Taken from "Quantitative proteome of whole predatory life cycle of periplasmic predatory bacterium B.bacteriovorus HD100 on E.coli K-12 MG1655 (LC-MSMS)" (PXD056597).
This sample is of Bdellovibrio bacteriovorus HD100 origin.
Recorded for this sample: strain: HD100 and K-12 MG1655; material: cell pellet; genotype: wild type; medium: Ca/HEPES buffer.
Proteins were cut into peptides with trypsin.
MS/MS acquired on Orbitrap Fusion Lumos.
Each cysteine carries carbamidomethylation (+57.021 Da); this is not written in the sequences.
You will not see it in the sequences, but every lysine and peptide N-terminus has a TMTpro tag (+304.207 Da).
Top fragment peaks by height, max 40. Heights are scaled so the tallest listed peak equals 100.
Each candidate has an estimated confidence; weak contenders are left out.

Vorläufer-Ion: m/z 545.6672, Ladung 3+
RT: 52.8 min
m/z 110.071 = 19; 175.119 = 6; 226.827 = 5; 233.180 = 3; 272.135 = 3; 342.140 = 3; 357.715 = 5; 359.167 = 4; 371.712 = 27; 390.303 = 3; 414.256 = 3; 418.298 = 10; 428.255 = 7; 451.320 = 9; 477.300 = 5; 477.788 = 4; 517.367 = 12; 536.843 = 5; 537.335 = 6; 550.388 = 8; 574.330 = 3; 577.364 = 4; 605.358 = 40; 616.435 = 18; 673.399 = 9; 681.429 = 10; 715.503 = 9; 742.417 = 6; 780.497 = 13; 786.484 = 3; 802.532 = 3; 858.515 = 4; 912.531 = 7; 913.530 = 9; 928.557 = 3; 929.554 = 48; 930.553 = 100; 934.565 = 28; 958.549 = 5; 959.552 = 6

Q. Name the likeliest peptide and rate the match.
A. TAQHIVMVK
Confidence: 0.99

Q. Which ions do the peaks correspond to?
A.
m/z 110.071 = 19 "imm. H"; 175.119 = 6 "unassigned"; 226.827 = 5 "unassigned"; 233.180 = 3 "unassigned"; 272.135 = 3 "unassigned"; 342.140 = 3 "unassigned"; 357.715 = 5 "unassigned"; 359.167 = 4 "unassigned"; 371.712 = 27 "b4^2+"; 390.303 = 3 "unassigned"; 414.256 = 3 "unassigned"; 418.298 = 10 "unassigned"; 428.255 = 7 "b5^2+"; 451.320 = 9 "y1"; 477.300 = 5 "b2"; 477.788 = 4 "b6^2+"; 517.367 = 12 "unassigned"; 536.843 = 5 "unassigned"; 537.335 = 6 "unassigned"; 550.388 = 8 "y2"; 574.330 = 3 "unassigned"; 577.364 = 4 "a3"; 605.358 = 40 "b3"; 616.435 = 18 "unassigned"; 673.399 = 9 "unassigned"; 681.429 = 10 "y3"; 715.503 = 9 "unassigned"; 742.417 = 6 "b4"; 780.497 = 13 "y4"; 786.484 = 3 "unassigned"; 802.532 = 3 "unassigned"; 858.515 = 4 "unassigned"; 912.531 = 7 "unassigned"; 913.530 = 9 "unassigned"; 928.557 = 3 "unassigned"; 929.554 = 48 "unassigned"; 930.553 = 100 "unassigned"; 934.565 = 28 "unassigned"; 958.549 = 5 "unassigned"; 959.552 = 6 "unassigned"

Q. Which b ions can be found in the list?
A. b2, b3, b4, b5 and b6.

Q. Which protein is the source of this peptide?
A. Uncharacterized protein (Bd2430, Q6MKG3), residues 256 to 264.

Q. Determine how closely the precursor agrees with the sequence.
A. The calculated m/z equals 545.6684; accordingly, the error equals -2.3 ppm.

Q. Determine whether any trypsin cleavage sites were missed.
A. No missed cleavages.